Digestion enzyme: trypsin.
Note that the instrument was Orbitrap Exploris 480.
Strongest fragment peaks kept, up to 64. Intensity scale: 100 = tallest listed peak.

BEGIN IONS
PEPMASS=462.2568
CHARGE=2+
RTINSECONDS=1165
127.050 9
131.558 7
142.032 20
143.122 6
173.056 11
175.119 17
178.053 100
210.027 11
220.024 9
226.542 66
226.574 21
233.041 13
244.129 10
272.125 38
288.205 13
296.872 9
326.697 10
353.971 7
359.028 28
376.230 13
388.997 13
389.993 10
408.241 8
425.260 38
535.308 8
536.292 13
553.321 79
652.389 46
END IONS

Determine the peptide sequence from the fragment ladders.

The precursor has m/z 462.2568 and charge 2+, which gives a neutral mass of 922.499 Da.

y-ion series, C-terminus onward, starting at 19.018 (water plus a proton):
y1 175.119: +156.101 = R
y2 288.205: +113.086 = L/I
y3 425.260: +137.055 = H
y4 553.321: +128.061 = Q
y5 652.389: +99.068 = V
The gap from the last y ion to the whole peptide (MH+) is 271.12, which corresponds to a gap that fits D + R (order open)

The b series is read from the N-terminus and starts from a proton (1.007):
b2 173.056: +172.049 = a gap that fits D + G (order open)
b3 272.125: +99.069 = V

Putting the steps together: (172.049 Da)VVQHLR. This is not a full sequence. Mass does not tell L from I, so L stands for either.

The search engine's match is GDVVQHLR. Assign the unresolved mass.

172.049 = GD (calculated 172.048)
The whole peptide comes to 922.498 Da, against 922.499 measured.

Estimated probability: 0.99
Peak identities:
173.056: b(2)
175.119: y(1)
244.129: a(3)
272.125: b(3)
288.205: y(2)
326.697: y(5)(2+)
376.230: y(6)(2+)
408.241: y(3)-17
425.260: y(3)
535.308: y(4)-18
536.292: y(4)-17
553.321: y(4)
652.389: y(5)